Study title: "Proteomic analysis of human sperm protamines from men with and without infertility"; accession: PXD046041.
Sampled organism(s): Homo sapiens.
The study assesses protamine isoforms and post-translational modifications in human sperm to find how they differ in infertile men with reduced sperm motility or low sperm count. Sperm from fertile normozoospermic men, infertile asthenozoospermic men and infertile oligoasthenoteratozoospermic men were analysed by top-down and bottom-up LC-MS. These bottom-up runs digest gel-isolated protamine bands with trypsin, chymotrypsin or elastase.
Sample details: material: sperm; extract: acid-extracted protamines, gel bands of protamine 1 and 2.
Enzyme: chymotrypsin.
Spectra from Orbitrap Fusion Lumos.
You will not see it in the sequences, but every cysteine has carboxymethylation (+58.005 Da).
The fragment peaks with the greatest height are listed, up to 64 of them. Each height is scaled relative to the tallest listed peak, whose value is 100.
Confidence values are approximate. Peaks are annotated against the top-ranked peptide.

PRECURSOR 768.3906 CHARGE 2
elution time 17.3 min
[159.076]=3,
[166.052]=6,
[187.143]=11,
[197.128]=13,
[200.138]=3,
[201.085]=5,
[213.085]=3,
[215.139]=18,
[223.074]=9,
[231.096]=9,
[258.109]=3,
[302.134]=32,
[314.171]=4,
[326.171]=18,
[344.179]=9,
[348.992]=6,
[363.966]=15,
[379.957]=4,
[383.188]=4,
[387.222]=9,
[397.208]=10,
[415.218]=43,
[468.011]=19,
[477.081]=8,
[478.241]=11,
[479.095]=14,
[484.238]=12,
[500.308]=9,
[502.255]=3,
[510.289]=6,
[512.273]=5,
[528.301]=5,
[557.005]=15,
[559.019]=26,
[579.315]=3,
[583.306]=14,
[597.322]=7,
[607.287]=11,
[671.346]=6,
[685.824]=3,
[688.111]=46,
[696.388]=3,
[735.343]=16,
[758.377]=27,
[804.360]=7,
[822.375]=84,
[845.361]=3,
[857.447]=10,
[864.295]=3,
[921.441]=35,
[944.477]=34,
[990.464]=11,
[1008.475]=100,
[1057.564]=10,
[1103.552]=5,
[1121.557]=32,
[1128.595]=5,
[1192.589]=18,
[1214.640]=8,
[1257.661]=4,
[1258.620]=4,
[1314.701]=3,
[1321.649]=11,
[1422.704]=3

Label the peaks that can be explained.
159.076 y2-64, 166.052 y1, 187.143 a2, 197.128 b2-18, 201.085 internal EA, 213.085 internal TE-18, 215.139 b2, 223.074 y2, 231.096 internal TE, 258.109 internal QE, 302.134 internal TEA, 314.171 internal EAL, 326.171 b3-18, 344.179 b3, 387.222 a4, 397.208 b4-18, 415.218 b4, 478.241 y4, 500.308 a5, 510.289 b5-18, 528.301 b5, 597.322 b6-18, 607.287 y5, 671.346 y6-64, 696.388 b7-18, 735.343 y6, 758.377 y7-64, 804.360 y7-18, 822.375 y7, 857.447 y8-64, 921.441 y8, 944.477 y9-64, 990.464 y9-18, 1008.475 y9, 1057.564 y10-64, 1103.552 y10-18, 1121.557 y10, 1128.595 y11-64, 1192.589 y11, 1214.640 b11, 1321.649 y12, 1422.704 y13

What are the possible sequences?
* ITEALSVSQERVGM(+15.99) | 99%

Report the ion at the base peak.
m/z 1008.475 is identified as y9, representing the last 9 residues (SVSQERVGM), charge 1+.

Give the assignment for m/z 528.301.
It is b5 at m/z 528.301: the first 5 residues (ITEAL), charge 1+.